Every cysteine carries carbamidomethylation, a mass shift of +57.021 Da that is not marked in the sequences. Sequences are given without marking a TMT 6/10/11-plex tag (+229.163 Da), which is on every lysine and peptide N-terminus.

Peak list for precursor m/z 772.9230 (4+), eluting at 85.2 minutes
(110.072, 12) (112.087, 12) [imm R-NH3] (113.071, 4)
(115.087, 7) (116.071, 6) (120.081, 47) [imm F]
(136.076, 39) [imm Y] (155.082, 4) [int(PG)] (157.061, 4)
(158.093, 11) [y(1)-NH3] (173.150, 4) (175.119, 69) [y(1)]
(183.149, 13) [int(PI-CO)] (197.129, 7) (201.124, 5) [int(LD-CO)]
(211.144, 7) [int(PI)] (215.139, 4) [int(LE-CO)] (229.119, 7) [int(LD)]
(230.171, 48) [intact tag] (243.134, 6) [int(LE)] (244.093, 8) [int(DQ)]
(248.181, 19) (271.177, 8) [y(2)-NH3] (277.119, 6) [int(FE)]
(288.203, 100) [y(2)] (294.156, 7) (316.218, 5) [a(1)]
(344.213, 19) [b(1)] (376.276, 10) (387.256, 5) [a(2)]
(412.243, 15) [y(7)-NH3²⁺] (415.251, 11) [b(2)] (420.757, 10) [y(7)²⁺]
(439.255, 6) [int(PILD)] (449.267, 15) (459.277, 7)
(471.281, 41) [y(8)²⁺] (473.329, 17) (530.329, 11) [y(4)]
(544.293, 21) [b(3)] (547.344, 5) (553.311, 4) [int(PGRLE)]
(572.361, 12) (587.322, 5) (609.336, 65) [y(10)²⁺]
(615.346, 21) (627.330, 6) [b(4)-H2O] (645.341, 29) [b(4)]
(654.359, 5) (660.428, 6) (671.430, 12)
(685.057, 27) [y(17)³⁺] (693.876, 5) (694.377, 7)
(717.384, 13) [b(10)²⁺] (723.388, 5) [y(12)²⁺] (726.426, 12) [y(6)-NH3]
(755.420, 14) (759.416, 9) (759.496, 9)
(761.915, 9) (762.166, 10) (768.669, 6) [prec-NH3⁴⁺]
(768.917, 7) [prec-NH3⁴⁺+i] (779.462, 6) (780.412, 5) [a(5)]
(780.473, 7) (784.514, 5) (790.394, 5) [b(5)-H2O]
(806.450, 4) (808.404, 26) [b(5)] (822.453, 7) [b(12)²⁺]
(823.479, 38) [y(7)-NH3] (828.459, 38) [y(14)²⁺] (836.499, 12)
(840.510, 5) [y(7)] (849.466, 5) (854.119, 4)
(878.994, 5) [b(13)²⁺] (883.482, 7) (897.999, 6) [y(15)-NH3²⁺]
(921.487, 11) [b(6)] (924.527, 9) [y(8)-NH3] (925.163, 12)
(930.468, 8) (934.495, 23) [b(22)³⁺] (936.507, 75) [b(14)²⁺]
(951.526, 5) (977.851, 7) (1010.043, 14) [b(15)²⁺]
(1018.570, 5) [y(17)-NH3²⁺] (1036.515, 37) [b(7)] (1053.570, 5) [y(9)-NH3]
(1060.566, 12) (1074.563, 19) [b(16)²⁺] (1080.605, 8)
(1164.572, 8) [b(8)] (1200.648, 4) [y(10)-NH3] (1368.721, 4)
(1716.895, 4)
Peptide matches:
* NAETYLDQLRPILDFETPGRLEIR (confidence 99%)
Theoretical neutral mass: 3087.6556 Da | Bond coverage: 18 of 23 | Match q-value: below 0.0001 | Protein match: Tyrosine--tRNA ligase (tyrS, Q31K19) | Protein's organism: Synechococcus elongatus | Neutral mass: 3087.663 Da | Stretches of unproven order: L9-R10, P11-I12, P18-R20, L21-E22

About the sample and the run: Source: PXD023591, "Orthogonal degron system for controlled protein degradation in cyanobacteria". Sample species: Synechococcus elongatus PCC 7942 = FACHB-805. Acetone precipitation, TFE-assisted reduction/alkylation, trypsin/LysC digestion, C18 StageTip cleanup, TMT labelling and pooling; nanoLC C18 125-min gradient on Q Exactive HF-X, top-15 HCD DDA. Digestion of the proteins employed trypsin.